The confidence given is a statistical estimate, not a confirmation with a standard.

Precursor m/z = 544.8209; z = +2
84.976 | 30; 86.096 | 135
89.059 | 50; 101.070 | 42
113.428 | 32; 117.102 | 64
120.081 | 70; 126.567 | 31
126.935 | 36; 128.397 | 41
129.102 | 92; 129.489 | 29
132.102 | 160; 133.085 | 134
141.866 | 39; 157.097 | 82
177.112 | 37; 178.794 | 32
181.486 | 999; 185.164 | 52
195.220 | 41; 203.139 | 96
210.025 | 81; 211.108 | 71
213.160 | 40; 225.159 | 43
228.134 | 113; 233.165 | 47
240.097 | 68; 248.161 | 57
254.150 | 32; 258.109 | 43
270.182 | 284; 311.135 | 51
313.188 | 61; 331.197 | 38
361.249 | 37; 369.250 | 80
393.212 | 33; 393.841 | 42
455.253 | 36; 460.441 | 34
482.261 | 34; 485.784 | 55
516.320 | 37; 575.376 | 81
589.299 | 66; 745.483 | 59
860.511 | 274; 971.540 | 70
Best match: GVLVFLEQAL - 99%
Modified residues: none
Chemical formula: C52H85N11O14
Monoisotopic mass: 1087.6277 Da
Precursor mass error: -0.5 ppm
Explained intensity: 27%
Bonds covered: 7 of 9
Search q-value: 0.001
From protein: Serine--tRNA ligase, cytoplasmic (SARS1, P49591)
Protein positions: 198-207
Taxon: Homo sapiens
Neutral mass: 1087.627 Da
Termini: one end was not made by the enzyme
Order not shown by the fragments: G1-V2, L6-E7
Peak labels:
y1 132.102
y2 203.139
y3 331.197
b2 157.097
b3 270.182
b4 369.250
b5 516.320
y3-H2O 313.188
a2 129.102
imm. L/I 86.096
imm. Q 101.070
imm. F 120.081

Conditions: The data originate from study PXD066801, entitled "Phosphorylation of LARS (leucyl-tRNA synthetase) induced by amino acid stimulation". Origin (species): Homo sapiens. Experimental condition: strain: HEK293T; material: cells; genotype: overexpression of FLAG-tagged LARS; extract: anti-FLAG affinity purification, in-gel digest of LARS band. The sample was digested using trypsin. The instrument in this experiment was Orbitrap Eclipse.